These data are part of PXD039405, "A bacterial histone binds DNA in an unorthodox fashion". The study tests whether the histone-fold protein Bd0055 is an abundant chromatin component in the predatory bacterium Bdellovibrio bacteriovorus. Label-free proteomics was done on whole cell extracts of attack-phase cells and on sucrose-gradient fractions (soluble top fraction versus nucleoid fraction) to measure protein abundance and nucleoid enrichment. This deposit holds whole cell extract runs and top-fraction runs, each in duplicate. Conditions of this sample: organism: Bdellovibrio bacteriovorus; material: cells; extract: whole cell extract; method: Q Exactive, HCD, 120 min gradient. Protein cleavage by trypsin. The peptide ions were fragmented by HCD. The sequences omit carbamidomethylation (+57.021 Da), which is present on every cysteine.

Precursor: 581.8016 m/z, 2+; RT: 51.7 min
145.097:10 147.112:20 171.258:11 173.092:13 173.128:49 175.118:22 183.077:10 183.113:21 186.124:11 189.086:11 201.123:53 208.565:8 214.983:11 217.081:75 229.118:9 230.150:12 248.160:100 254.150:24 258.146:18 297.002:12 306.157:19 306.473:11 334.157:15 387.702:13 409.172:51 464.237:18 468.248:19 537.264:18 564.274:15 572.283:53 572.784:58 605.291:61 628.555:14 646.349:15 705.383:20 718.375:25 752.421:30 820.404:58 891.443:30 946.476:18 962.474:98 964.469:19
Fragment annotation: 147.112 y1+ +K; 464.237 y4+ +TTD; 705.383 y6+ +IQ; 820.404 y7+ +D; 891.443 y8+ +A; 962.474 y9+ +A; 201.123 b2+ +VT; 183.113 b2-H2O+; 254.150 b3-H2O+; 173.128 a2+; 572.784 precursor-H2O++
Assignment: VTAADIQTTDK - 95%
Monoisotopic mass: 1161.5877 Da
Precursor error: +0.8 ppm
Matched intensity: 38%
Bond coverage: 6 of 10
Order taken from the database: V1-T2, I6-Q7, T8-D10